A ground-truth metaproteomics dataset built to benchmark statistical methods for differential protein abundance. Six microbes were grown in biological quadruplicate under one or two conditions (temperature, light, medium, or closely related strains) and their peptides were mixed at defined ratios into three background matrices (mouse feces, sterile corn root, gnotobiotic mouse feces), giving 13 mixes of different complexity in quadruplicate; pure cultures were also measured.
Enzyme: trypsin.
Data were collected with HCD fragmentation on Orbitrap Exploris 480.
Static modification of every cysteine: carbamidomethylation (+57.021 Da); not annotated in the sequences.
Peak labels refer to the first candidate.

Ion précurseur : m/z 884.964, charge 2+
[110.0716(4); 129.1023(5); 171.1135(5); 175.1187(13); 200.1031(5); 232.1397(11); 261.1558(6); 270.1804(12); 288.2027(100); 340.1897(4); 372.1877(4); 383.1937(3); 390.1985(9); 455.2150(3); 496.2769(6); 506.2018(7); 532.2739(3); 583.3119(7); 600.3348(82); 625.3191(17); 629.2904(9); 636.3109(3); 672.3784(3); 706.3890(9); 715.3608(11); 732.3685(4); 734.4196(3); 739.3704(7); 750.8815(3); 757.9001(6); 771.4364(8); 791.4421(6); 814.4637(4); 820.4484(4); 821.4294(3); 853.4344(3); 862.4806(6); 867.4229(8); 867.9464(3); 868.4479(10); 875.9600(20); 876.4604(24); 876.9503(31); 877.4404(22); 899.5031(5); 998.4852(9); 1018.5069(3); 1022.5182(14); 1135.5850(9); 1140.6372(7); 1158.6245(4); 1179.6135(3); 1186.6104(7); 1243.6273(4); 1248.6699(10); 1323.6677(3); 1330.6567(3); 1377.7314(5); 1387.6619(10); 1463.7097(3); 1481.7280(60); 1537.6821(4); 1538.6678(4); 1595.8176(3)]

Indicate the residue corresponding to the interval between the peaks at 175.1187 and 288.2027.
Here the gap is 113.0840, a match for leucine or isoleucine (L/I) with its residue mass of 113.0841.

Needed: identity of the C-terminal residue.
R = arginine.

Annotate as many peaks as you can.
175.1187 is y1, 288.2027 is y2, 629.2904 is b5, 706.3890 is y12²⁺, 732.3685 is b13-H2O²⁺, 771.4364 is y7, 820.4484 is y14²⁺, 875.9600 is parent-H2O²⁺, 876.4604 is parent-NH3²⁺, 899.5031 is y8, 998.4852 is b8, 1140.6372 is y10, 1463.7097 is b13-H2O, 1481.7280 is b13

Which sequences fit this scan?
ELDRDQIQPASLDLR
Confidence: near certain

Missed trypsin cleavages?
Yes, 1; the enzyme did not cut after R4.

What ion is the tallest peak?
The signal at m/z 288.2027 is annotated y2: the last 2 residues (LR), charge 1+.